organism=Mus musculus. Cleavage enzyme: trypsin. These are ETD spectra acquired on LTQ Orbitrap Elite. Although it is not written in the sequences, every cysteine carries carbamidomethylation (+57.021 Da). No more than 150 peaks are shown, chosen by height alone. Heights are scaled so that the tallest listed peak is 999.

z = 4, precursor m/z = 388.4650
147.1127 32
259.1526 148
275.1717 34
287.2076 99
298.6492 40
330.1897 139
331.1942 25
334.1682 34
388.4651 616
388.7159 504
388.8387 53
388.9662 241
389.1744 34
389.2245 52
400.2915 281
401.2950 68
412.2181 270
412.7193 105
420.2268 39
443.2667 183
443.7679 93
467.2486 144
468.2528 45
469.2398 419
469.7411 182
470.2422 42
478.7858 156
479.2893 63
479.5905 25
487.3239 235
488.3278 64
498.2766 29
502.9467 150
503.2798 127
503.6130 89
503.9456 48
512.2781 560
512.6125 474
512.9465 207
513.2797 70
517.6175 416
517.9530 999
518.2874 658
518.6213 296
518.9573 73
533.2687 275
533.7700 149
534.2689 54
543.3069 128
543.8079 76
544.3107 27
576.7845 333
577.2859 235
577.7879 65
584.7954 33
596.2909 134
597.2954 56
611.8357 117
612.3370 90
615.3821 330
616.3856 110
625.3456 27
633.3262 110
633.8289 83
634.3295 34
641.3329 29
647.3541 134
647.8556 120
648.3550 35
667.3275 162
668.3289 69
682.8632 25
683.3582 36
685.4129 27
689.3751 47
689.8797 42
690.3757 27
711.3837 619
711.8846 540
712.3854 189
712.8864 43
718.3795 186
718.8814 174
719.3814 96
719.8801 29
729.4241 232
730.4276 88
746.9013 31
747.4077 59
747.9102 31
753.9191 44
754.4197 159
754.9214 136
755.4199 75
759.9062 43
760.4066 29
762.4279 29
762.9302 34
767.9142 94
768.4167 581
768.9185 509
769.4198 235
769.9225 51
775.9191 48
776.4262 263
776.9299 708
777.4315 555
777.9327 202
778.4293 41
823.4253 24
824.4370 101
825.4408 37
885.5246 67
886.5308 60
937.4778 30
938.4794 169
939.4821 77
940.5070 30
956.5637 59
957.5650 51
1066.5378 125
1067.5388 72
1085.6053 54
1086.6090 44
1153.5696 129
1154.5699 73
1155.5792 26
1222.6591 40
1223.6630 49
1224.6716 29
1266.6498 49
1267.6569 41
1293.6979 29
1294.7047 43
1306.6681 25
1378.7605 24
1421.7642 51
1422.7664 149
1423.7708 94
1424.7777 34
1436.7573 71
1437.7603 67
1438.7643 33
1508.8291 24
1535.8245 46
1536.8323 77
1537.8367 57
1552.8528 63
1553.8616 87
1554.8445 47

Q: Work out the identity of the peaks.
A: 147.1127 -> y1, 259.1526 -> z2, 275.1717 -> y2, 287.2076 -> c3, 298.6492 -> z5++, 330.1897 -> z3, 331.1942 -> z3 M+1, 334.1682 -> z6++, 388.4651 -> precursor++++, 388.7159 -> precursor++++ M+1, 388.9662 -> precursor++++ M+2, 400.2915 -> c4, 401.2950 -> c4 M+1, 412.2181 -> z7++, 412.7193 -> z7++ M+1, 443.2667 -> c8++, 443.7679 -> c8++ M+1, 467.2486 -> z4, 468.2528 -> z4+H, 469.2398 -> z8++, 469.7411 -> z8++ M+1, 470.2422 -> z8++ M+2, 478.7858 -> c9++, 479.2893 -> c9++ M+1, 487.3239 -> c5, 488.3278 -> c5 M+1, 517.6175 -> precursor+++, 533.2687 -> z9++, 533.7700 -> z9++ M+1, 534.2689 -> z9++ M+2, 543.3069 -> c10++, 543.8079 -> c10++ M+1, 544.3107 -> c10++ M+2, 576.7845 -> z10++, 577.2859 -> z10++ M+1, 577.7879 -> z10++ M+2, 596.2909 -> z5, 597.2954 -> z5+H, 611.8357 -> c11++, 612.3370 -> c11++ M+1, 615.3821 -> c6, 616.3856 -> c6 M+1, 633.3262 -> z11++, 633.8289 -> z11++ M+1, 634.3295 -> z11++ M+2, 647.3541 -> c12++, 647.8556 -> c12++ M+1, 648.3550 -> c12++ M+2, 667.3275 -> z6, 668.3289 -> z6 M+1, 682.8632 -> z12++, 711.3837 -> c13++, 711.8846 -> c13++ M+1, 712.3854 -> c13++ M+2, 712.8864 -> c13++ M+3, 718.3795 -> z13++, 718.8814 -> z13++ M+1, 719.3814 -> z13++ M+2, 719.8801 -> z13++ M+3, 729.4241 -> c7, 730.4276 -> c7 M+1, 775.9191 -> precursor++, 823.4253 -> z7, 824.4370 -> z7+H, 825.4408 -> z7+H M+1, 885.5246 -> c8, 886.5308 -> c8 M+1, 937.4778 -> z8, 938.4794 -> z8+H, 939.4821 -> z8+H M+1, 956.5637 -> c9, 957.5650 -> c9 M+1, 1066.5378 -> z9+H, 1067.5388 -> z9+H M+1, 1085.6053 -> c10, 1086.6090 -> c10 M+1, 1153.5696 -> z10+H, 1154.5699 -> z10+H M+1, 1155.5792 -> z10+H M+2, 1222.6591 -> c11, 1223.6630 -> c11 M+1, 1224.6716 -> c11 M+2, 1266.6498 -> z11+H, 1267.6569 -> z11+H M+1, 1293.6979 -> c12, 1294.7047 -> c12 M+1, 1421.7642 -> c13, 1436.7573 -> z13+H, 1437.7603 -> z13+H M+1, 1438.7643 -> z13+H M+2

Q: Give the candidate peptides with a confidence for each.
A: VAVLSQNRAEHAQK
Estimated confidence: 99%
Next best: -

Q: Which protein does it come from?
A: Acetyl-CoA acetyltransferase, cytosolic (Acat2, Q8CAY6), residues 181 to 194; the same sequence is also encoded elsewhere (other genes: 1).

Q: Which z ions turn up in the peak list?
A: z2, z3, z4, z5, z6, z7, z8, z9, z10, z11, z12 and z13.

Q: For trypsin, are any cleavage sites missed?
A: missed=1; after R8.